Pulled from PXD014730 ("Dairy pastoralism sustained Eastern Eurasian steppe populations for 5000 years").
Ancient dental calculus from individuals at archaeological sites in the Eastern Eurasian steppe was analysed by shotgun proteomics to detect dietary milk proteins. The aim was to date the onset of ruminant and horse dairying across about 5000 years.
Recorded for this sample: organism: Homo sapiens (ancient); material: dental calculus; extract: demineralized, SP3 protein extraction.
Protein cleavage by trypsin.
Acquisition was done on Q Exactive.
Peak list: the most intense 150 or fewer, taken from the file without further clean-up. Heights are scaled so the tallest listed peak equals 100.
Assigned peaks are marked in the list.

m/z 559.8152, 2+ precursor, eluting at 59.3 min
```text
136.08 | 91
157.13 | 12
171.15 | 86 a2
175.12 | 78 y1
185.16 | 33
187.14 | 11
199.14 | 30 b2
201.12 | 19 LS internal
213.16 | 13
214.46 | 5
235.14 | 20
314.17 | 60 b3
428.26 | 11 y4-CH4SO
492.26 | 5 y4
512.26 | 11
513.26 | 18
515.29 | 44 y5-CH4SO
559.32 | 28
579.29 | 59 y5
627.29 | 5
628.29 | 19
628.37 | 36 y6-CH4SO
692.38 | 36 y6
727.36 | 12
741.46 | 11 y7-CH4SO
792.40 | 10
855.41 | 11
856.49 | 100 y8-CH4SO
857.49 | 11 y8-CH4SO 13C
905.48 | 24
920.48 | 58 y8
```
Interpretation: VVDLLSAM[+15.9949]VR
Match probability: 99%
Other contenders: n/a
PTMs: oxidation on M8
Precursor mass error: -0.6 ppm
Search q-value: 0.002